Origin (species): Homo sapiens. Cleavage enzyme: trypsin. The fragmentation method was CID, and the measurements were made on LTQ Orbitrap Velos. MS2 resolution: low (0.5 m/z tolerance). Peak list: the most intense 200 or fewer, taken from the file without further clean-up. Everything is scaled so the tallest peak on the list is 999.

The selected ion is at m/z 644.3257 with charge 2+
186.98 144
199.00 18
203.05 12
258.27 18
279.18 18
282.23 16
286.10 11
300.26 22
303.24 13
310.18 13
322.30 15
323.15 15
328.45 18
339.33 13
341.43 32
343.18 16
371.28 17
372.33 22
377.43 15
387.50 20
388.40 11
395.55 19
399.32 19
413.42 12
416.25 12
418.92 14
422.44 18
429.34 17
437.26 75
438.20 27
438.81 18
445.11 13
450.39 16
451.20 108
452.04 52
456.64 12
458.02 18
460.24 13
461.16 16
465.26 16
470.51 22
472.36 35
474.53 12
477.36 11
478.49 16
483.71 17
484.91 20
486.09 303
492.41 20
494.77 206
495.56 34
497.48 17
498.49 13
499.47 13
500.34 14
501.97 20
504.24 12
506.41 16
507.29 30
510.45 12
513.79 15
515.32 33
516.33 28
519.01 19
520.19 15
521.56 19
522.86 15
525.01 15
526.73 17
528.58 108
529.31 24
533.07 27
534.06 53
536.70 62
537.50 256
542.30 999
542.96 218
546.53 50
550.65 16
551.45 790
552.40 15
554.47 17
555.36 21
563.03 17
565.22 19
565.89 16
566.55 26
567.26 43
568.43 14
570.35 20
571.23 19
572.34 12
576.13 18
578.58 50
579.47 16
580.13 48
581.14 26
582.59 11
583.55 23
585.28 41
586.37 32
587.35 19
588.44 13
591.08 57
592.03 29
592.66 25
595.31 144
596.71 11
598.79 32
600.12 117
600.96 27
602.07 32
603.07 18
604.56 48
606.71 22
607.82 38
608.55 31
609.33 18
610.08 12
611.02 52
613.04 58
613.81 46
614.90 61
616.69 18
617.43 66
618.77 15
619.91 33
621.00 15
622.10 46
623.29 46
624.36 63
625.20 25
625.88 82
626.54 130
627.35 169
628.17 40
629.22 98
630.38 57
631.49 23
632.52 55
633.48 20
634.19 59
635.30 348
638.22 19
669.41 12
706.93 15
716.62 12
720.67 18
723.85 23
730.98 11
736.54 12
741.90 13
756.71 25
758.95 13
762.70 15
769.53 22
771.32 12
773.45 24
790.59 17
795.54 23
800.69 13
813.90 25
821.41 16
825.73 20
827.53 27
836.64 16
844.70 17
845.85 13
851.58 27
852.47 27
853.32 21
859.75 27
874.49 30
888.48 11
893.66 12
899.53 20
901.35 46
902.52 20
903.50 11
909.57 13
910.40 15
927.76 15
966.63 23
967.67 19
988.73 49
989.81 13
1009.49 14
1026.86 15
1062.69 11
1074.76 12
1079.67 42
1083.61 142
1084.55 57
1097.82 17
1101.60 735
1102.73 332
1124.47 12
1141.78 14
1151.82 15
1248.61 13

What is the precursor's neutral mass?
The m/z less the proton mass (1.00728), all multiplied by 2, is 1286.637 Da.

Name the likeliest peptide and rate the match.
1) HALDAHQQSIPA	0.99

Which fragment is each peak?
551.45 [b10(2+)] | 1101.60 [b10] | 635.30 [p-H2O(2+)] | 1102.73 [b10 iso1] | 494.77 [b9(2+)] | 627.35 [b6-H2O] | 186.98 [y2] | 1083.61 [b10-H2O] | 600.12 [b11(2+)] | 451.20 [b8(2+)] | 437.26 [b4] | 901.35 [b8] | 1079.67 [y10] | 628.17 [b6-H2O iso1] | 515.32 [y5] | 438.20 [b4 iso1] | 851.58 [y8] | 773.45 [b7] | 966.63 [y9] | 300.26 [y3] | 902.52 [b8 iso1]

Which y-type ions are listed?
y2, y3, y5, y8, y9 and y10.

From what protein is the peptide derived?
V-type proton ATPase subunit F (ATP6V1F, Q16864), residues 76 to 87.

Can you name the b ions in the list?
b4, b7, b8, b9, b10 and b11.